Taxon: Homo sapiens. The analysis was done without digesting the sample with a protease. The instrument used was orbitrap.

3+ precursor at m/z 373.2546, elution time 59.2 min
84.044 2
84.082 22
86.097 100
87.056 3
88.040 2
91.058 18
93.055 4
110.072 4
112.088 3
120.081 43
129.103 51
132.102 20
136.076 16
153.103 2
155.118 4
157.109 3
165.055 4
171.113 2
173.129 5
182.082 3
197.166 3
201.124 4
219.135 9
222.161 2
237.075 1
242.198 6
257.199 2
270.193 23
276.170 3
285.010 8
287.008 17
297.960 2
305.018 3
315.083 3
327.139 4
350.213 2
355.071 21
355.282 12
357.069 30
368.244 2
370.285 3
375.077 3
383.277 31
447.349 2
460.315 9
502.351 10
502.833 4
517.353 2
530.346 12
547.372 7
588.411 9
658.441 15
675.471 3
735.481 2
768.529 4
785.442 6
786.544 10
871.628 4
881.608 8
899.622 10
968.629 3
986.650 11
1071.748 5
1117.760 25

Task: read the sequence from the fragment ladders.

Precursor m/z = 373.2546, charge = 3+, neutral mass = 1116.742 Da.

y ions, from the C-terminus, starting at water plus a proton (19.018):
y1 132.102: +113.084 = L/I
y2 219.135: +87.033 = S
y4 460.315: +241.180 = perhaps K + L/I (order unknown)
y5 588.411: +128.096 = K
y6 735.481: +147.070 = F
End of the y ladder to MH+: 382.27 = a gap that this step does not resolve

b series, reading in from the N-terminus, initial value a proton (1.007):
b2 270.193: +269.186 = perhaps L/I + R (order unknown)
b3 383.277: +113.084 = L/I
b4 530.346: +147.069 = F
b5 658.441: +128.095 = K
b6 786.544: +128.103 = K
b7 899.622: +113.078 = L/I
b8 986.650: +87.028 = S
Mass difference, last b ion to MH+ minus H2O: 113.09 = L/I

From these steps alone: [269.186]LFKKLSL. Mass does not tell L from I, so L stands for either.

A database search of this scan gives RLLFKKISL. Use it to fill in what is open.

The gap of 269.186 is RL, calculated 269.185.
Its calculated mass is 1116.738 Da, and the precursor gives 1116.742.

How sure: 0.99
Assignments:
- immonium L/I, 86.097
- immonium F, 120.081
- b3, 383.277
- b2, 270.193
- immonium K-NH3, 84.082
- y1, 132.102
- b5, 658.441
- a3, 355.282
- b4, 530.346
- b8, 986.650
- b7, 899.622
- b6, 786.544
- a4, 502.351
- y4, 460.315
- y2, 219.135
- y5, 588.411
- b7-H2O, 881.608
- a2, 242.198
- b6-H2O, 768.529
- y2-H2O, 201.124
- a7, 871.628
- internal FK, 276.170
- internal KKI, 370.285
- immonium R-NH3, 112.088
- internal LFKK, 517.353
- internal KK, 257.199
- y6, 735.481
- y6++, 368.244